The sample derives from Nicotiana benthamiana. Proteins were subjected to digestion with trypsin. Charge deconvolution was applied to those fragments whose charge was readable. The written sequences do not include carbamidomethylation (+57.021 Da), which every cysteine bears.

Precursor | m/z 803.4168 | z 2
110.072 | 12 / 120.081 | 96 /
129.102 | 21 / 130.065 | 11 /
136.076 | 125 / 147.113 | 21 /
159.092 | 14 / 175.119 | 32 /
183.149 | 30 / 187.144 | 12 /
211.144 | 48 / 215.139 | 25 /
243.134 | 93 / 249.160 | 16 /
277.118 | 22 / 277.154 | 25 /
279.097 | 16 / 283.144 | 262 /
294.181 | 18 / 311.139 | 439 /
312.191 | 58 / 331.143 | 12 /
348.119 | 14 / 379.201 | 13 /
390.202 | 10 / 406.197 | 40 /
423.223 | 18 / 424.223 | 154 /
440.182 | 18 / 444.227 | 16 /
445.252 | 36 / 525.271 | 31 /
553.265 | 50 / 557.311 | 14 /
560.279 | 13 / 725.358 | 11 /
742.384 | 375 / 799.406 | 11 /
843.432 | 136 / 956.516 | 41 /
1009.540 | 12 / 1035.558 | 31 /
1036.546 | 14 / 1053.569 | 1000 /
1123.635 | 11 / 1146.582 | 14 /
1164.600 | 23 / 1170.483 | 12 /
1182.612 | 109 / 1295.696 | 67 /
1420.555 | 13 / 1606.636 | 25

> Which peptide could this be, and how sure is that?
FYLQ(deam)PLTPAEAAQR (prob. 99%)

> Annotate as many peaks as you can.
175.119: y1; 445.252: y4; 742.384: y7; 843.432: y8; 956.516: y9; 1053.569: y10; 1182.612: y11; 1295.696: y12; 311.139: b2; 424.223: b3; 553.265: b4; 725.358: y7-NH3; 1035.558: y10-H2O; 1036.546: y10-NH3; 1164.600: y11-H2O; 283.144: a2; 525.271: a4; 183.149: int(PL-CO); 187.144: int(LT-CO); 211.144: int(PL); 215.139: int(LT); 243.134: int(LQ(deam)); 249.160: int(YL-CO); 277.154: int(YL); 294.181: int(PLT-H2O); 312.191: int(PLT); 406.197: int(YLQ(deam)); 120.081: immonium F; 136.076: immonium Y